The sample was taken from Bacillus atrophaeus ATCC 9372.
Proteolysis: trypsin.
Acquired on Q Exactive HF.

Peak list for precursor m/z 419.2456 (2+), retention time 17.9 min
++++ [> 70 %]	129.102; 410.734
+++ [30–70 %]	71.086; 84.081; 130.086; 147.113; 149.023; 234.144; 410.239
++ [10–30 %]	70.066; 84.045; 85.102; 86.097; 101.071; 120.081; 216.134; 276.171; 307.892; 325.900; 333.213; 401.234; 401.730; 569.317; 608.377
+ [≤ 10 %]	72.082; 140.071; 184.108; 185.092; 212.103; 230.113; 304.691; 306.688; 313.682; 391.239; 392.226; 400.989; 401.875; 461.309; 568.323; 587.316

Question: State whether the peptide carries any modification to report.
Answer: No, none.

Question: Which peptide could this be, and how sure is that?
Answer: {"QTFKVSK": "99%"}

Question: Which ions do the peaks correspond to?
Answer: 129.102 y1-H2O | 410.734 precursor-NH3^2 | 84.081 immonium K-NH3 | 410.239 precursor-H2O^2 | 147.113 y1 | 234.144 y2 | 130.086 y1-NH3 | 333.213 y3 | 120.081 immonium F | 84.045 immonium Q-NH3 | 608.377 y5 | 276.171 internal FK | 101.071 a1 | 216.134 y2-H2O | 587.316 b5-NH3 | 72.082 immonium V | 212.103 b2-H2O | 461.309 y4 | 304.691 y5^2 | 230.113 b2

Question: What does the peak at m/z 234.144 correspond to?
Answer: m/z 234.144 is due to y2, that is, the last 2 residues (SK), charge 1+.